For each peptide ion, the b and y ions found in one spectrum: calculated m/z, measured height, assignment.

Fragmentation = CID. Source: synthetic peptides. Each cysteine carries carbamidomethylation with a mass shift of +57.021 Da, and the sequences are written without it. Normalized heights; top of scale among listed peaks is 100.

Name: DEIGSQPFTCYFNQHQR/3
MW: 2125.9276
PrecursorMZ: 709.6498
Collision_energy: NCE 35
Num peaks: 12
245.077 9 b2
358.161 5 b3
415.182 2 b4
502.214 2 b5
627.278 1 y9++
630.273 5 b6
700.812 4 y10++
749.338 20 y11++
813.368 10 y12++
856.884 16 y13++
885.394 100 y14++
941.936 43 y15++

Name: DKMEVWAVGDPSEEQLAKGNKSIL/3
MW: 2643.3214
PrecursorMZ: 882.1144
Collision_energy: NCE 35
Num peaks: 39
375.170 3 b3
395.184 1 b6++
430.702 1 b7++
460.313 2 y4
472.300 2 y9++
504.212 7 b4
600.851 3 y11++
603.281 18 b5
631.377 8 y6
658.303 1 b12++
665.372 3 y12++
708.888 3 y13++
722.824 4 b13++
757.415 100 y14++
759.472 8 y7
787.346 4 b14++
789.360 23 b6
814.928 12 y15++
830.509 9 y8
843.439 93 y16++
851.375 9 b15++
860.397 28 b7
892.973 14 y17++
907.917 7 b16++
928.492 51 y18++
943.594 9 y9
959.466 36 b8
1016.487 7 b9
1021.531 100 y19++
1035.994 2 b19++
1071.652 38 y10
1093.015 3 b20++
1131.514 29 b10
1135.587 27 y21++
1157.063 6 b21++
1201.107 39 y22++
1444.641 2 b13
1513.822 10 y14
1685.870 1 y16

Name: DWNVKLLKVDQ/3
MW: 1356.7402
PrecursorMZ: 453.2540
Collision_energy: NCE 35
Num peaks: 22
147.076 3 y1
262.103 2 y2
302.114 24 b2
322.164 9 b5++
358.221 16 y6++
361.172 3 y3
378.706 5 b6++
416.156 8 b3
422.269 14 y7++
435.248 7 b7++
471.803 9 y8++
489.267 16 y4
515.225 15 b4
528.824 100 y9++
548.829 4 b9++
602.351 18 y5
606.343 21 b10++
621.864 10 y10++
643.320 4 b5
715.435 18 y6
756.404 5 b6
869.488 2 b7

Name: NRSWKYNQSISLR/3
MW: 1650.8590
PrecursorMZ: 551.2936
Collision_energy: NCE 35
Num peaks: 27
175.119 6 y1
271.151 10 b2
288.203 6 y2
352.208 2 y6++
358.183 12 b3
375.235 35 y3
409.230 56 y7++
418.214 29 b6++
475.236 17 b7++
488.319 48 y4
490.762 10 y8++
539.265 46 b8++
544.263 33 b4
575.351 100 y5
582.781 4 b9++
639.323 4 b10++
647.849 6 y10++
672.358 48 b5
682.839 2 b11++
691.365 19 y11++
703.410 54 y6
739.381 10 b12++
769.415 19 y12++
817.453 46 y7
835.421 8 b6
949.464 4 b7
980.516 15 y8

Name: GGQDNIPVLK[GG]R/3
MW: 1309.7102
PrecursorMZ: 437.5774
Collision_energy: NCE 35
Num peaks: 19
175.119 2 y1
243.109 3 b3
265.674 6 y3++
315.208 3 y4++
358.136 3 b4
363.735 100 y5++
417.257 10 y2
420.277 8 y6++
472.179 6 b5
477.298 3 y7++
530.341 19 y3
534.812 21 y8++
568.807 5 b10++
585.263 13 b6
598.841 14 y9++
629.409 5 y4
682.315 3 b7
726.462 20 y5
781.384 2 b8

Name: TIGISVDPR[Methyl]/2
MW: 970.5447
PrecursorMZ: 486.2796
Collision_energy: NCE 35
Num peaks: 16
189.135 6 y1
215.139 25 b2
250.645 2 y4++
272.160 8 b3
286.187 100 y2
379.214 3 y7++
385.245 36 b4
401.214 11 y3
472.277 10 b5
500.283 11 y4
571.345 7 b6
587.315 67 y5
686.372 77 b7
700.399 4 y6
757.420 96 y7
783.425 2 b8

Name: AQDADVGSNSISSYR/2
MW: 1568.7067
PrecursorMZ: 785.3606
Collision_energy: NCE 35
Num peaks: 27
315.130 6 b3
338.182 5 y2
386.167 5 b4
425.214 10 y3
501.194 16 b5
512.246 47 y4
600.262 25 b6
625.330 8 y5
628.299 2 y12++
657.284 11 b7
685.813 5 y13++
712.362 14 y6
744.316 6 b8
749.842 8 y14++
826.405 15 y7
858.359 5 b9
913.437 18 y8
945.391 4 b10
970.459 100 y9
1058.475 12 b11
1069.527 28 y10
1145.507 7 b12
1184.554 20 y11
1232.539 2 b13
1255.591 7 y12
1370.618 17 y13
1395.602 3 b14

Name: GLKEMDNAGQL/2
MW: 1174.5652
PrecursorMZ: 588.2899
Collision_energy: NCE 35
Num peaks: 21
260.160 4 y2
299.208 3 b3
317.182 4 y3
388.219 5 y4
394.684 1 b7++
428.250 5 b4
430.203 3 b8++
458.713 8 b9++
502.262 15 y5
503.237 5 y9++
522.743 100 b10++
559.291 27 b5
617.289 8 y6
674.318 15 b6
748.329 5 y7
788.361 6 b7
859.398 9 b8
877.372 5 y8
916.419 23 b9
1005.467 2 y9
1044.478 13 b10

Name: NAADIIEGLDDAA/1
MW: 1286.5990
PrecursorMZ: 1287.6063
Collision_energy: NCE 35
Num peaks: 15
485.235 4 b5
561.251 2 y6
598.320 7 b6
690.294 16 y7
727.362 12 b7
784.384 12 b8
803.378 17 y8
897.468 41 b9
916.462 4 y9
1012.495 19 b10
1031.489 2 y10
1102.526 3 y11
1127.521 43 b11
1173.563 1 y12
1198.559 100 b12

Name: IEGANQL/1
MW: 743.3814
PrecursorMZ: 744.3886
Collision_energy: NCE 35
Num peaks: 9
243.134 27 b2
260.160 4 y2
371.193 28 b4
374.203 24 y3
445.241 4 y4
485.235 70 b5
502.262 54 y5
613.294 100 b6
631.305 20 y6

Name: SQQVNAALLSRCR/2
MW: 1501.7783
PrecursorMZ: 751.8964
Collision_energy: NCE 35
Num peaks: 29
216.098 21 b2
335.150 50 y2
344.156 75 b3
438.248 17 y7++
443.225 38 b4
473.766 58 y8++
491.251 21 y3
530.788 38 y9++
557.268 12 b5
578.283 46 y4
580.322 71 y10++
584.825 12 b11++
628.305 46 b6
644.351 100 y11++
664.841 25 b12++
691.367 50 y5
699.342 42 b7
708.380 46 y12++
804.451 29 y6
812.426 25 b8
875.488 38 y7
925.510 21 b9
946.525 29 y8
1012.542 8 b10
1060.568 42 y9
1159.636 17 y10
1168.643 54 b11
1287.695 8 y11
1328.674 62 b12

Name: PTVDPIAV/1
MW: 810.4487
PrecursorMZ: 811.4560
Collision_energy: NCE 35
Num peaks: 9
298.176 2 b3
399.260 46 y4
413.203 71 b4
510.256 6 b5
514.287 11 y5
613.356 2 y6
623.340 38 b6
694.377 100 b7
714.403 1 y7

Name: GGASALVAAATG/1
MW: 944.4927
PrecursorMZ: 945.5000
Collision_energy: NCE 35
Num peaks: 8
556.309 6 b7
627.346 11 b8
698.383 28 b9
760.420 2 y9
769.420 68 b10
831.457 1 y10
870.468 100 b11
888.479 3 y11